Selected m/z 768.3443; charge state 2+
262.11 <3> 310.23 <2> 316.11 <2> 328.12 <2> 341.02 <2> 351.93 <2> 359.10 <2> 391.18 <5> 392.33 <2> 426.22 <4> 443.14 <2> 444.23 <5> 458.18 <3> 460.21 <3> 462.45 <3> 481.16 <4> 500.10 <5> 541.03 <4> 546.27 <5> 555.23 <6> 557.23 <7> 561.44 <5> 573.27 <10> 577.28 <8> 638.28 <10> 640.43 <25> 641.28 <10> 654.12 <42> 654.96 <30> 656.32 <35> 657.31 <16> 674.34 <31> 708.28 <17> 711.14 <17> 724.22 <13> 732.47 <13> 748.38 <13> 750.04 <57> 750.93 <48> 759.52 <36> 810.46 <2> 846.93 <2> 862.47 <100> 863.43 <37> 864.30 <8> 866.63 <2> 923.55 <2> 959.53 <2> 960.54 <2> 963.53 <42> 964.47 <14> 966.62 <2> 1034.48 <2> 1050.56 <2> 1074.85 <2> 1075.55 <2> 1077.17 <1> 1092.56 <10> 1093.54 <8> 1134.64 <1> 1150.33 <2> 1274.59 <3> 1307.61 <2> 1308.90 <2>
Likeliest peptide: LDSQETPSTE[+57.0215]ESR - 70% / LDSQETPSTEE[+57.0215]SR - 5%
Neutral mass: 1534.674 Da
Peak annotations, taking the likeliest candidate:
262.11 <3> [y(2)] 310.23 <2> [?] 316.11 <2> [?] 328.12 <2> [?] 341.02 <2> [?] 351.93 <2> [?] 359.10 <2> [?] 391.18 <5> [y(3)] 392.33 <2> [?] 426.22 <4> [b(4)-H2O] 443.14 <2> [?] 444.23 <5> [b(4)] 458.18 <3> [?] 460.21 <3> [?] 462.45 <3> [?] 481.16 <4> [?] 500.10 <5> [?] 541.03 <4> [?] 546.27 <5> [?] 555.23 <6> [b(5)-H2O] 557.23 <7> [?] 561.44 <5> [?] 573.27 <10> [b(5)] 577.28 <8> [y(4)] 638.28 <10> [?] 640.43 <25> [?] 641.28 <10> [?] 654.12 <42> [y(11)^2] 654.96 <30> [?] 656.32 <35> [b(6)-H2O] 657.31 <16> [?] 674.34 <31> [b(6)] 708.28 <17> [?] 711.14 <17> [?] 724.22 <13> [?] 732.47 <13> [?] 748.38 <13> [y(6)-NH3] 750.04 <57> [?] 750.93 <48> [?] 759.52 <36> [p-H2O^2] 810.46 <2> [?] 846.93 <2> [?] 862.47 <100> [y(7)] 863.43 <37> [y(7) iso1] 864.30 <8> [?] 866.63 <2> [?] 923.55 <2> [?] 959.53 <2> [b(9)] 960.54 <2> [?] 963.53 <42> [y(8)] 964.47 <14> [y(8) iso1] 966.62 <2> [?] 1034.48 <2> [?] 1050.56 <2> [?] 1074.85 <2> [?] 1075.55 <2> [?] 1077.17 <1> [?] 1092.56 <10> [y(9)] 1093.54 <8> [y(9) iso1] 1134.64 <1> [?] 1150.33 <2> [?] 1274.59 <3> [b(11)] 1307.61 <2> [y(11)] 1308.90 <2> [?]

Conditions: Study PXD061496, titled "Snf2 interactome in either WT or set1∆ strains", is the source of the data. The sample derives from Saccharomyces cerevisiae. Conditions of this sample: material: Snf2-GFP affinity purification; extract: GFP nanobody pull-down, in-gel trypsin digest. Digestion protease: trypsin. For these measurements the instrument was Orbitrap Fusion. The fragment scans are low resolution (about ±0.5 m/z).